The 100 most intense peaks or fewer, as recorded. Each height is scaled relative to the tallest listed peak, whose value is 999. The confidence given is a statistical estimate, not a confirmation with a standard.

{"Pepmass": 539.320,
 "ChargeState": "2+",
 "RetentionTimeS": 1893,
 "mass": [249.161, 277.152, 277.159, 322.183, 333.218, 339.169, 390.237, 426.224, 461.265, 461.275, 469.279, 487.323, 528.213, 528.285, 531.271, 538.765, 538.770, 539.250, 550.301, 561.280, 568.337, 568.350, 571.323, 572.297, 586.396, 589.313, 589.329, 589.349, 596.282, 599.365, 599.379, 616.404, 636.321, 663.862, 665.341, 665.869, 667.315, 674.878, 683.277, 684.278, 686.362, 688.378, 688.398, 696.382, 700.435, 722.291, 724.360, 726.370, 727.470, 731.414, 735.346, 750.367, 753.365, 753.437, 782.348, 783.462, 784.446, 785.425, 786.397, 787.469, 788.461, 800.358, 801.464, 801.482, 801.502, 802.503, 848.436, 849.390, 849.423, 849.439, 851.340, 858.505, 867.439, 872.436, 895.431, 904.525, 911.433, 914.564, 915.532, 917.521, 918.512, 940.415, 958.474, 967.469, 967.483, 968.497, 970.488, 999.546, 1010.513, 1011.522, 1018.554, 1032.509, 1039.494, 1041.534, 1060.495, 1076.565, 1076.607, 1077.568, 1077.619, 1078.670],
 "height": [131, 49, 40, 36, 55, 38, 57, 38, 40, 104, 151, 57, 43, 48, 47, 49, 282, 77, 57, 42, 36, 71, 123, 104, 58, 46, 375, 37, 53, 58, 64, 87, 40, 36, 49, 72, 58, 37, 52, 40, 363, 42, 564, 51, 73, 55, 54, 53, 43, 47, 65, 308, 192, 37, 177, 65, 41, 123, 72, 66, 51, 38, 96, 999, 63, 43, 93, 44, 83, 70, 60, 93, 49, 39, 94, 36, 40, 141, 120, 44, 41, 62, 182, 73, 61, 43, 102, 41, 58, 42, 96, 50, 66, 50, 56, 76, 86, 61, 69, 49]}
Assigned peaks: y4 461.28, y5 589.33, y6 688.40, y7 801.48, y8 914.56, b2 277.15, b3 390.24, y5-H2O 571.32, y5-NH3 572.30, y7-H2O 783.46, y7-NH3 784.45, a2 249.16, int LVQQ 469.28
Leading candidate: YILVQQVSK (confidence 99%)
Chemical formula: C50H84N12O14 | Theoretical neutral mass: 1076.6230 Da | Share of listed intensity explained: 32% | Bond coverage: 5 of 8 | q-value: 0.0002 | Neutral mass: 1076.625 Da

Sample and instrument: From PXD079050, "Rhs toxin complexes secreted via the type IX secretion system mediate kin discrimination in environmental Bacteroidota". Derived from Chryseobacterium nematophagum. Experimental condition: material: culture supernatant (secreted proteins); time: overnight culture; extract: TCA precipitation. Cleaved with trypsin. The measurements were made on timsTOF HT.